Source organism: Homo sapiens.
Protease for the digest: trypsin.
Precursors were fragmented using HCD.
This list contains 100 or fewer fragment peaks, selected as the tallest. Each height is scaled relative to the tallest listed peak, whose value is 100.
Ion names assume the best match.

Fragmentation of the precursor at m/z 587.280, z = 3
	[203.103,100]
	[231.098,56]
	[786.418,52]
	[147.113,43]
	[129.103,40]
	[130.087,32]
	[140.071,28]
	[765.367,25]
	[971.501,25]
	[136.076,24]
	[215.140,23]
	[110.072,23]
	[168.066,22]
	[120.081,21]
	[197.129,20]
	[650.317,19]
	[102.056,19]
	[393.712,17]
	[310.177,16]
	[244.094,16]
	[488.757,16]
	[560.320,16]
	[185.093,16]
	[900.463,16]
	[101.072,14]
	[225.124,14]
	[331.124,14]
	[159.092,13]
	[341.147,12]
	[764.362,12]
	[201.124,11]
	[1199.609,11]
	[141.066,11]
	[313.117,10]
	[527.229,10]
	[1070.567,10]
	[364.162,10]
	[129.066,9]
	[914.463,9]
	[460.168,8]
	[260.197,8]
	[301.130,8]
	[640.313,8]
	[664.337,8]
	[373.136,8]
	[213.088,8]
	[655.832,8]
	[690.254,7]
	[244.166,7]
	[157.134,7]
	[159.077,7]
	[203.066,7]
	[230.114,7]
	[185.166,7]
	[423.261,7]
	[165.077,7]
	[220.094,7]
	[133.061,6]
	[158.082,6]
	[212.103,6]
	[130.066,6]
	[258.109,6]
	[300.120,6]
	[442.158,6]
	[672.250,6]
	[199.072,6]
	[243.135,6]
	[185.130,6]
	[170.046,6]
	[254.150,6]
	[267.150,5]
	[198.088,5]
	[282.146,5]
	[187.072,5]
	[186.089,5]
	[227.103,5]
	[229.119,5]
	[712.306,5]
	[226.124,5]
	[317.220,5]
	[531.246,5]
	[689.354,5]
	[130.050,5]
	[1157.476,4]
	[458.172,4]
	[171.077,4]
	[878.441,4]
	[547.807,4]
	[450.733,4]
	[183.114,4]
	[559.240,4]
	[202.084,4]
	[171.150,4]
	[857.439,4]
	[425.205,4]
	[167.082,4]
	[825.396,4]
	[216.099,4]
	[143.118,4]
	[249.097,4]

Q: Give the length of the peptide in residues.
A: Number of residues: 15.

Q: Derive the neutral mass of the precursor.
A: Mass (neutral) 1758.818 Da, computed as (m/z − 1.00728) × 3.

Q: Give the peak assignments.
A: 101.072 = Q immonium; 102.056 = E immonium; 110.072 = H immonium; 129.103 = y1-H2O; 130.087 = y1-NH3; 136.076 = Y immonium; 147.113 = y1; 186.089 = int AN; 201.124 = int EV-CO; 203.066 = int SN[Deamidated]; 203.103 = a2; 212.103 = int NP; 213.088 = b2-H2O; 216.099 = int N[Deamidated]Q-CO; 227.103 = int PE; 229.119 = int EV; 230.114 = int QE-CO; 231.098 = b2; 244.094 = int N[Deamidated]Q; 258.109 = int QE; 260.197 = y2; 300.120 = b3-H2O; 301.130 = int HY; 313.117 = int SN[Deamidated]Q-H2O; 331.124 = int SN[Deamidated]Q; 341.147 = int NPE; 364.162 = int PEH; 373.136 = int N[Deamidated]QE; 393.712 = y6 2+; 423.261 = y3; 450.733 = y7 2+; 460.168 = int ESN[Deamidated]Q; 527.229 = int PEHY; 560.320 = y4; 640.313 = int PEHYI; 664.337 = y11 2+; 672.250 = b6-H2O; 690.254 = b6; 765.367 = y13 2+; 786.418 = y6; 900.463 = y7; 971.501 = y8; 1070.567 = y9; 1199.609 = y10

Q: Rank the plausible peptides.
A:
#1 TESN[Deamidated]QEVANPEHYIK [strong, 90%]
#2 TESNQ[Deamidated]EVANPEHYIK [very weak, 5%]
The site of the modification is ambiguous.

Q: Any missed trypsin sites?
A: It has none.

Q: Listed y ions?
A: y1, y2, y3, y4, y6, y7, y8, y9, y10, y11 and y13.